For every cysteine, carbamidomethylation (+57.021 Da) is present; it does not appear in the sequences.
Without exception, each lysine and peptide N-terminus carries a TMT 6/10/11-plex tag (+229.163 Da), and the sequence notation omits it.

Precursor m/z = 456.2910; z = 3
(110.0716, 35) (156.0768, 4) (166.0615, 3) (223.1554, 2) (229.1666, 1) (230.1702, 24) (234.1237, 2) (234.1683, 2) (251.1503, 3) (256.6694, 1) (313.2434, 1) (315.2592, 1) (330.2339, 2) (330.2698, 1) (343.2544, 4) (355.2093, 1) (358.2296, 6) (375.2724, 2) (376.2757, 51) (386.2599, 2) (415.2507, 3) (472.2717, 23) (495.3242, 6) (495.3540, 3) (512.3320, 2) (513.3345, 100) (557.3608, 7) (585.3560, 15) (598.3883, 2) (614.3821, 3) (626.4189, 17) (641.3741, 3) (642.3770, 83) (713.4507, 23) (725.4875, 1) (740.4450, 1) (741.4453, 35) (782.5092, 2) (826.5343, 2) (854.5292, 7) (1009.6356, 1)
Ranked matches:
#1 QGGLGVIHK (confidence 99%)
PTMs: only the fixed ones
Calculated mass: 1365.8498 Da
Mass error: +1.0 ppm
Matched intensity: 93%
Bond coverage: 8 of 8
Protein: Inosine-5'-monophosphate dehydrogenase (guaB, P65169)
Protein's organism: Staphylococcus aureus
Residues the ladder does not order: none
Peak assignments: 110.0716 is immonium H, 223.1554 is int(IH-CO), 230.1702 is intact tag, 251.1503 is int(IH), 330.2339 is a1, 358.2296 is b1, 376.2757 is y1, 415.2507 is b2, 472.2717 is b3, 495.3242 is y2-H2O, 513.3345 is y2, 557.3608 is a4, 585.3560 is b4, 614.3821 is a5, 626.4189 is y3, 642.3770 is b5, 713.4507 is a6, 725.4875 is y4, 741.4453 is b6, 782.5092 is y5, 826.5343 is a7, 854.5292 is b7, 1009.6356 is y8

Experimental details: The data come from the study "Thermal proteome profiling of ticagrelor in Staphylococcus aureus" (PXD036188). The sample was sourced from Staphylococcus aureus. Conditions of this sample: tmt mix: ticagrelor doses and temperatures (2D thermal proteome profiling). The digestion used trypsin. Analysis was carried out on Q Exactive.